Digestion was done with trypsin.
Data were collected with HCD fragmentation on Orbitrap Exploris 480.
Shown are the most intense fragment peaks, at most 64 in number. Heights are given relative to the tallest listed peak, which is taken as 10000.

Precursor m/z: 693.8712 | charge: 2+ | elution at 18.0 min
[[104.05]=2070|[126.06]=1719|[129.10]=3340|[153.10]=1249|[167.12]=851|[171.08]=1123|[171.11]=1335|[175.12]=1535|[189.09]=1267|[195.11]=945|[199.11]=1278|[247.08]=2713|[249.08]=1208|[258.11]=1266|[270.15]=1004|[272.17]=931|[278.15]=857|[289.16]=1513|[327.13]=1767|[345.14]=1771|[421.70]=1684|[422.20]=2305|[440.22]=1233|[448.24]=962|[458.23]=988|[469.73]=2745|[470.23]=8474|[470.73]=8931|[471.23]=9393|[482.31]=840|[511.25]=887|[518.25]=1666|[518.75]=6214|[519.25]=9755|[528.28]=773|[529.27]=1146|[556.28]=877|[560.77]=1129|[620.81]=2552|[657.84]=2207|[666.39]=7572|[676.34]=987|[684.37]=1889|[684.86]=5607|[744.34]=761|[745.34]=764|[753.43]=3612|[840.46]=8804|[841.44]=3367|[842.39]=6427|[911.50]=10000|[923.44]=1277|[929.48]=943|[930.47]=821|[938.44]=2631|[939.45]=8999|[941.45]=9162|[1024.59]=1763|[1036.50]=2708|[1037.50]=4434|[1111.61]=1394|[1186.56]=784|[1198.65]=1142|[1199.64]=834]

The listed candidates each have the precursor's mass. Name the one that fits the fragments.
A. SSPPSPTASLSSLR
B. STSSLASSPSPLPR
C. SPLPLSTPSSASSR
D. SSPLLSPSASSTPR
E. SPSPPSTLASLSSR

B = STSSLASSPSPLPR. Matches among the b and y ions: 1 for A, 11 for B, 2 for C, 3 for D and 1 for E.

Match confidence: confident
Fragment ions: {"175.12": "y1", "272.17": "y2", "482.31": "y4", "666.39": "y6", "753.43": "y7", "840.46": "y8", "911.50": "y9", "1024.59": "y10", "1111.61": "y11", "1198.65": "y12", "189.09": "b2", "171.08": "b2-H2O", "258.11": "b3-H2O", "345.14": "b4-H2O", "458.23": "b5-H2O", "529.27": "b6-H2O", "684.86": "p-H2O++"}